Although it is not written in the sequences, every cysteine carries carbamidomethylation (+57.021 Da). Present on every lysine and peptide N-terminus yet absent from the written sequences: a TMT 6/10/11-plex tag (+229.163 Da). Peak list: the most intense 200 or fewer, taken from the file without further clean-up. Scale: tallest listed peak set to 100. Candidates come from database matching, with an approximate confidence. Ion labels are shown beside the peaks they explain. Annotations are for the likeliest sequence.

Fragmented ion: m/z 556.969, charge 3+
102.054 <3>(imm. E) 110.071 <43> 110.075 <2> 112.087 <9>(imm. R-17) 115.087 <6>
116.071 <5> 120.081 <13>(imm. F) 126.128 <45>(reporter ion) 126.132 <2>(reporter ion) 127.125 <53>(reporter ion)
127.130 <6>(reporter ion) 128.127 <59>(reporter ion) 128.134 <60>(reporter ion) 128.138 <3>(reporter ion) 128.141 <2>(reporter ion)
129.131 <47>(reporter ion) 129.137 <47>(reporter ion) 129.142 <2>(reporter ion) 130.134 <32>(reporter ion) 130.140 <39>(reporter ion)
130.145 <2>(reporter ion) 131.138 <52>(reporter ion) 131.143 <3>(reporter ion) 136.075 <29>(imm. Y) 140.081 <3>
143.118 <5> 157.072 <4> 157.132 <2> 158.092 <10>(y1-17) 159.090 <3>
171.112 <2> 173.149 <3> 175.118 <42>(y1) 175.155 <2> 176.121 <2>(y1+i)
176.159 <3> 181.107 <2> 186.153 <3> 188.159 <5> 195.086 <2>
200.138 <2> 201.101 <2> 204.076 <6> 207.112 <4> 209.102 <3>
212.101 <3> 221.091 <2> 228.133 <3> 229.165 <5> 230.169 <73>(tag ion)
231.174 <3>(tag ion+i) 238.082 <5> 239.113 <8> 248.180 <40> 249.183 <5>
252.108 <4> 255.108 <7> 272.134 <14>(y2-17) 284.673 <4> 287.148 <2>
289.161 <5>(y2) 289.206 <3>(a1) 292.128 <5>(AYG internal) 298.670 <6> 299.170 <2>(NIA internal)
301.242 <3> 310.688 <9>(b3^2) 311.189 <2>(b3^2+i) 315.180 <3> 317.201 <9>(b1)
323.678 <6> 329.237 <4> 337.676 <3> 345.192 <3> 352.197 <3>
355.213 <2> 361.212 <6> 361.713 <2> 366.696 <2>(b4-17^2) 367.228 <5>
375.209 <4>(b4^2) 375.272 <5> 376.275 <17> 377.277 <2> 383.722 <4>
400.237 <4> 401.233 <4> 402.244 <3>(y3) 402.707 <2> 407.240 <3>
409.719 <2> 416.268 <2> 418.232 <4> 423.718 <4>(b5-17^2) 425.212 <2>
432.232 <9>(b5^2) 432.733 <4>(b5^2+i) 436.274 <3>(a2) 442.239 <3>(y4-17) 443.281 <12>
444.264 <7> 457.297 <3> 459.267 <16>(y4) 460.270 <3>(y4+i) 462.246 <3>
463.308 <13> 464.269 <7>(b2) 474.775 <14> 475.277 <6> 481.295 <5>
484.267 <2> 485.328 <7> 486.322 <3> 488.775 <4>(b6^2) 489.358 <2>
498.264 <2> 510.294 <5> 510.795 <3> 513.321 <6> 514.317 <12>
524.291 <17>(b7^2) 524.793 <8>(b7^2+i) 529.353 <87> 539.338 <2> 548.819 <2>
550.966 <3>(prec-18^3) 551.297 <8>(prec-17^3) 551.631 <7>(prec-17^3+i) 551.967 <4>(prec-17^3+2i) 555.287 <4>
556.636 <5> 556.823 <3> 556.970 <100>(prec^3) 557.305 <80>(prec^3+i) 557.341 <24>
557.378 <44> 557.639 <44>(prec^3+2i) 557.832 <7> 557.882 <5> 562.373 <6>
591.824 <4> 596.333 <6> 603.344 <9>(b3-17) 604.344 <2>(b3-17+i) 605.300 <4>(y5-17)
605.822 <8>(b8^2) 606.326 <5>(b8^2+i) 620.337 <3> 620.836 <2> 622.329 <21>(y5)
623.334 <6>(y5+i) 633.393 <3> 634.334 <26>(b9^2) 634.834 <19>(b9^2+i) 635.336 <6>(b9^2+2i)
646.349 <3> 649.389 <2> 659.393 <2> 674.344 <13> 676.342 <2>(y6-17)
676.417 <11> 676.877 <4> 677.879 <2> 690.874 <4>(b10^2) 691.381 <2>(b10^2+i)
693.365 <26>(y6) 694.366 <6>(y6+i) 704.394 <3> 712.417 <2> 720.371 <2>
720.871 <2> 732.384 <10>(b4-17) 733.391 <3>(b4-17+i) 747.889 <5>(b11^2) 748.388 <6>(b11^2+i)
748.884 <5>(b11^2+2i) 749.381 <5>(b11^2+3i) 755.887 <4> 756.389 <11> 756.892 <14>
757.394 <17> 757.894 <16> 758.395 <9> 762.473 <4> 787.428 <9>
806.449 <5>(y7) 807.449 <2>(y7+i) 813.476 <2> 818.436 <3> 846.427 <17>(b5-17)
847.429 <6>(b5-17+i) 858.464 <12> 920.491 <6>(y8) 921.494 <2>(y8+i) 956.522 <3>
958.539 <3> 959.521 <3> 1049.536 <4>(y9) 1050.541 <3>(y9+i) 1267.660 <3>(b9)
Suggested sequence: SFRENIAYGLNR (99%)
Theoretical neutral mass: 1667.8946 Da
Intensity explained: 62%
Bonds covered: 11 of 11
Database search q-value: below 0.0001
Precursor neutral mass: 1667.885 Da

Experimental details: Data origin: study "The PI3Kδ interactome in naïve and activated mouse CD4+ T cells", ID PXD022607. Source species: Mus musculus. Sample details: material: CD4+ T cell blasts; extract: streptavidin affinity purification; mixed: p110δ-AviTag vs control pull-down, unstimulated vs TCR-stimulated. Enzyme used for proteolysis: trypsin. These are HCD spectra acquired on Q Exactive Plus.